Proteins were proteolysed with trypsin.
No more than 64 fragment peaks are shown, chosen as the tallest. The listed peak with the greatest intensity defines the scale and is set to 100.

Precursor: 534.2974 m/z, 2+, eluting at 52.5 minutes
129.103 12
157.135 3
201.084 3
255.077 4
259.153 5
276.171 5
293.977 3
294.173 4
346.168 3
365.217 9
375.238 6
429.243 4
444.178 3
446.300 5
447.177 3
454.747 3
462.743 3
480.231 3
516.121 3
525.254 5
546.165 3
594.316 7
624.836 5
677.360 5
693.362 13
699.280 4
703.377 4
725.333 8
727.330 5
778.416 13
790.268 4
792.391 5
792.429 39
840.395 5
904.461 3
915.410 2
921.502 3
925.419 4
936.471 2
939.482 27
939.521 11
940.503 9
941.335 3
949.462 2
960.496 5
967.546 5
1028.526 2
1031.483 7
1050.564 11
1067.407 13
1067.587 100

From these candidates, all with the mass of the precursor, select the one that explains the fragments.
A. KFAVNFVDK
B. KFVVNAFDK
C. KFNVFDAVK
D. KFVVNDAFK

Candidate D: KFVVNDAFK.

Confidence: high, 98%
Matched peaks:
y1-H2O 129.103
b2 276.171
y3 365.217
b3 375.238
y6 693.362
b6 703.377
y7 792.429
b8-NH3 904.461
y8 939.482
precursor 1067.587